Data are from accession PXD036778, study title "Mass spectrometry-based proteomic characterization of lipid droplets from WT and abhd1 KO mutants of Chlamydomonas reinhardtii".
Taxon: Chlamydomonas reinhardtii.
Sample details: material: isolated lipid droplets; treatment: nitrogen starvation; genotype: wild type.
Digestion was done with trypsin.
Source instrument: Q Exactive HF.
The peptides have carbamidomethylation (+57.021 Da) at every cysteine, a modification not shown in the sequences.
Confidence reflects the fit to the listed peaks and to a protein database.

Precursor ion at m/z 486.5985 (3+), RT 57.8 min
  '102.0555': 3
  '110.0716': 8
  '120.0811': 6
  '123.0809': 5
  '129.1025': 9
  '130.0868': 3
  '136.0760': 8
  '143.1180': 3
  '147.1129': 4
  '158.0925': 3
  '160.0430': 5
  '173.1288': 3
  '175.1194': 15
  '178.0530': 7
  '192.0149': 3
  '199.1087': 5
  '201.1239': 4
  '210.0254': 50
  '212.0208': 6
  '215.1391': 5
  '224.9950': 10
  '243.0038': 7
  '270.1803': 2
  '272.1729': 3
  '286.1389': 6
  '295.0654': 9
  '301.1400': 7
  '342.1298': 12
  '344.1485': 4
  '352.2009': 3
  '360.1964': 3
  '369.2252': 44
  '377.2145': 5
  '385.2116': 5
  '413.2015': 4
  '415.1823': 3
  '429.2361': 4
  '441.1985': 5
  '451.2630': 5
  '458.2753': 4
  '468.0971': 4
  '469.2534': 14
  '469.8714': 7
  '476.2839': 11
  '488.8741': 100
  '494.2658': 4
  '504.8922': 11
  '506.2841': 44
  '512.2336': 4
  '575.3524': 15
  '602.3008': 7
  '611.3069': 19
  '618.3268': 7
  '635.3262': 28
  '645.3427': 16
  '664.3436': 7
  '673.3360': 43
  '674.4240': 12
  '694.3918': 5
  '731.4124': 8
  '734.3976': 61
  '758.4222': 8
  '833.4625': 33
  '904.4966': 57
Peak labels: 102.0555 immonium E, 110.0716 immonium H, 158.0925 y1-NH3, 175.1194 y1, 270.1803 internal VAV, 272.1729 y2, 286.1389 internal DVA, 342.1298 internal PED, 344.1485 internal EDV, 352.2009 y3-NH3, 369.2252 y3, 385.2116 internal DVAV, 415.1823 internal EDVA, 441.1985 internal PEDV, 506.2841 y4, 512.2336 internal PEDVA, 611.3069 internal PEDVAV, 635.3262 y5, 664.3436 y12-NH3(2+), 734.3976 y6, 833.4625 y7, 904.4966 y8
Hits:
- LPEDVAVVEHPPR | near certain
Theoretical neutral mass: 1456.7674 Da | Matched intensity: 45% | Bonds covered: 8 of 12 | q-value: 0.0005 | Source protein: Peptidase S49 domain-containing protein (CHLRE_06g267700v5, A0A2K3DN59) | Residues: 637-649 | Taxon: Chlamydomonas reinhardtii | Observed mass: 1456.774 Da | Order taken from the database: L1-V5